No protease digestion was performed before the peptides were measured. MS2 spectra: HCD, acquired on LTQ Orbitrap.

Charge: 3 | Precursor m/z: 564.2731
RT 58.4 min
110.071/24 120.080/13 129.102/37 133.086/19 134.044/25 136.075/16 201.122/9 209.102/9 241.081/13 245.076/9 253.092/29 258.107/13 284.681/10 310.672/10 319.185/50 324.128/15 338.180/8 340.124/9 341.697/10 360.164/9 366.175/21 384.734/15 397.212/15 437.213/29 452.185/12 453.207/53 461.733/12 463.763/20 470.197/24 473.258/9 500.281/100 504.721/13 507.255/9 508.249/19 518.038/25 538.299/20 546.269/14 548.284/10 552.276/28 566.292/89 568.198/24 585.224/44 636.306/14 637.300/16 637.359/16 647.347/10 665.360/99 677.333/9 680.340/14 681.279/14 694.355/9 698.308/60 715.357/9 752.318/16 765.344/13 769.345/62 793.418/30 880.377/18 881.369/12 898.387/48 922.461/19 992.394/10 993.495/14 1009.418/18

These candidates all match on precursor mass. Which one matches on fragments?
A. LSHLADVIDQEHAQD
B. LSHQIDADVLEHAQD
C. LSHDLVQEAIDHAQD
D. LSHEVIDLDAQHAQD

(C)
Matching b and y ions: 5 for A, 6 for B, 17 for C and 6 for D.

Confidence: confident, 99%
Peak annotations:
- b(6), 665.360
- b(5), 566.292
- y(7), 769.345
- y(6), 698.308
- b(4), 453.207
- y(8), 898.387
- y(5), 585.224
- b(7), 793.418
- AIDH internal, 437.213
- HD internal, 253.092
- y(1), 134.044
- y(4), 470.197
- imm. H, 110.071
- y(5)-NH3, 568.198
- HDL internal, 366.175
- a(5), 538.299
- b(8), 922.461
- y(9)-NH3, 1009.418
- y(8)-H2O, 880.377
- y(7)-NH3, 752.318
- DHA internal, 324.128
- b(7)²⁺, 397.212
- b(9), 993.495
- y(6)-NH3, 681.279
- y(9)-H2O²⁺, 504.721
- QE internal, 258.107
- y(4)-H2O, 452.185
- b(8)²⁺, 461.733
- b(6)-H2O, 647.347
- b(5)-H2O, 548.284
- SHD internal, 340.124
- y(2)-NH3, 245.076
- b(13)²⁺, 715.357
- b(2), 201.122
- HA internal, 209.102
- b(3), 338.180